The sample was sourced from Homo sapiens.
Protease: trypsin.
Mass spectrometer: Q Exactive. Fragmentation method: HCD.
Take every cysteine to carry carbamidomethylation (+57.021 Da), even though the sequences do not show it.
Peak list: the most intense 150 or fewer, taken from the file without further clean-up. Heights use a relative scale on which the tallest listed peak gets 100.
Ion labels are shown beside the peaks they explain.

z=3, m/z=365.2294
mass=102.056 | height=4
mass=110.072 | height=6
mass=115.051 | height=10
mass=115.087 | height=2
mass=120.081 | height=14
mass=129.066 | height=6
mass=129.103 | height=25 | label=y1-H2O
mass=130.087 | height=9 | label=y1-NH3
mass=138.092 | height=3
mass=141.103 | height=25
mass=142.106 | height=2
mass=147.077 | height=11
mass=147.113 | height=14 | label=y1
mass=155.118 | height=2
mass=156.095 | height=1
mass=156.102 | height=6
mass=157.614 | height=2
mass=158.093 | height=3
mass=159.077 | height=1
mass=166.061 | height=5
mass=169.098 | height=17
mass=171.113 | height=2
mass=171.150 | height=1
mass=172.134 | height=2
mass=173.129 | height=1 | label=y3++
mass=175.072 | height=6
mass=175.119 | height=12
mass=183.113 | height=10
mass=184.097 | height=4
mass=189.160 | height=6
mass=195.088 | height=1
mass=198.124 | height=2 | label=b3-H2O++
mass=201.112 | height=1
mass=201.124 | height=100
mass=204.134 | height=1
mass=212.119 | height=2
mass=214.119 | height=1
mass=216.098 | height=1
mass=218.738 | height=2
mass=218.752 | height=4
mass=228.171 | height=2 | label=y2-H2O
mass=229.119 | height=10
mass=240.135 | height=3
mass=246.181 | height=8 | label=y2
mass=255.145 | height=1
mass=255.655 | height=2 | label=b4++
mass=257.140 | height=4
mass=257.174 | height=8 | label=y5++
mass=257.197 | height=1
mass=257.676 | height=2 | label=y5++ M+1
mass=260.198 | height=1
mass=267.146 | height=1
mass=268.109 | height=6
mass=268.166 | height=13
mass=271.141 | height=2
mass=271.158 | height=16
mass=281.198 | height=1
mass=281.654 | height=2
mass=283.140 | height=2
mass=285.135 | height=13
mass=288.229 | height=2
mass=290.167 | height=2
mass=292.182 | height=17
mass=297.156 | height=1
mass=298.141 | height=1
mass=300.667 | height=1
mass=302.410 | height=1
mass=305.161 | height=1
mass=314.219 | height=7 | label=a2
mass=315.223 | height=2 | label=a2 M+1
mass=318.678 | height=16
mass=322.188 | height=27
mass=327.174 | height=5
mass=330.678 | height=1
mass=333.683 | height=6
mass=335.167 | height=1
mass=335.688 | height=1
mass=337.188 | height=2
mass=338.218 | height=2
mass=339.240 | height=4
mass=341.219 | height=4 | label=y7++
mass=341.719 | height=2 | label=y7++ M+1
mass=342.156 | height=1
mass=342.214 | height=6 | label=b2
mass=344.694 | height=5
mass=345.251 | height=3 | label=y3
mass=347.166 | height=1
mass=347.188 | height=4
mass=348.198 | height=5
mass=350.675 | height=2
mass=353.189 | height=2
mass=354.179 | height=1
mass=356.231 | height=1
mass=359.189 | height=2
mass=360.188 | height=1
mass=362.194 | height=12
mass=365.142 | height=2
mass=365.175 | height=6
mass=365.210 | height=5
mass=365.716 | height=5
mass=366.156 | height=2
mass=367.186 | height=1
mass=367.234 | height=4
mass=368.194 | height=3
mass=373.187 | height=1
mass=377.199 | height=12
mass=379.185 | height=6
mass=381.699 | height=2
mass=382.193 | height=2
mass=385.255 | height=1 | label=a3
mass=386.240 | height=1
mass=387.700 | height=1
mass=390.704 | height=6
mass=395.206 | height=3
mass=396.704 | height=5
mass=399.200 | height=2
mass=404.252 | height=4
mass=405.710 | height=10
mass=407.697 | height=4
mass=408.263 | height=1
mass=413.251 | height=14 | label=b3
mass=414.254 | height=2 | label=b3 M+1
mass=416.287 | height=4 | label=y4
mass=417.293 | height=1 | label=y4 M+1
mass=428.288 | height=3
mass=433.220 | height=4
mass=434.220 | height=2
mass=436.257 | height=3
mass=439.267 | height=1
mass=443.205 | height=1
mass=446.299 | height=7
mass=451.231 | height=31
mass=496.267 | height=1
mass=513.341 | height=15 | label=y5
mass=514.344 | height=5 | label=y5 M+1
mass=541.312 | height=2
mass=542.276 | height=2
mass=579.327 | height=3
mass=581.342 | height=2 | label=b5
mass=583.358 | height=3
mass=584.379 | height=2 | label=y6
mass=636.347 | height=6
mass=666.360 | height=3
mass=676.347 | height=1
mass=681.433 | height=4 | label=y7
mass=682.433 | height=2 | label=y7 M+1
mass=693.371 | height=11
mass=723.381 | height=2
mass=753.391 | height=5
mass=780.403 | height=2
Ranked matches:
- K[+114.0429]VAPAPAVVK - 90%
PTMs: a diglycine remnant of ubiquitin on K1
Theoretical neutral mass: 1092.6655 Da
Matched intensity: 18%
Bonds covered: 8 of 9
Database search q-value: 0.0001
Source protein: Large ribosomal subunit protein eL8 (RPL7A, P62424)
Location: 11-20
Precursor neutral mass: 1092.666 Da
Order taken from the database: K1-V2